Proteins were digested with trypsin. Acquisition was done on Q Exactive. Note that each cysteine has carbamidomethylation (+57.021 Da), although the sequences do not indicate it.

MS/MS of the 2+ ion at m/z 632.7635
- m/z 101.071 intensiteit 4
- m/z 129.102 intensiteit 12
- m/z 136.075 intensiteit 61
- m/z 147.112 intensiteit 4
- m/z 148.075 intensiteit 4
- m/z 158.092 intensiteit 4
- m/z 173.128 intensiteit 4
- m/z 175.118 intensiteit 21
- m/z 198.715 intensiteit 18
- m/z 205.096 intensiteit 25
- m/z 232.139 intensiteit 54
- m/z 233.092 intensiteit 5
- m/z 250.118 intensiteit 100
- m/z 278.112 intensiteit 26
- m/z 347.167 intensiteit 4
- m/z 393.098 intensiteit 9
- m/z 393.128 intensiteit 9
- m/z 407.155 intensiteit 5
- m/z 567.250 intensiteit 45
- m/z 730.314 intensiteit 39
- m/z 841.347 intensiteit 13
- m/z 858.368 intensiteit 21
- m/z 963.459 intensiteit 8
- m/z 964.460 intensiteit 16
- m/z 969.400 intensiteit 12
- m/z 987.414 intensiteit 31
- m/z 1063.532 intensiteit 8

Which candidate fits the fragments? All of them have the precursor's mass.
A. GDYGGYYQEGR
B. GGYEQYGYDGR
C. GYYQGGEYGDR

Candidate B, GGYEQYGYDGR.

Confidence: near certain, 99%
Assigned peaks:
  101.07 Q immonium
  136.08 Y immonium
  158.09 y1-NH3
  175.12 y1
  232.14 y2
  250.12 a3
  278.11 b3
  347.17 y3
  407.16 b4
  567.25 y5
  730.31 y6
  841.35 y7-NH3
  858.37 y7
  969.40 y8-H2O
  987.41 y8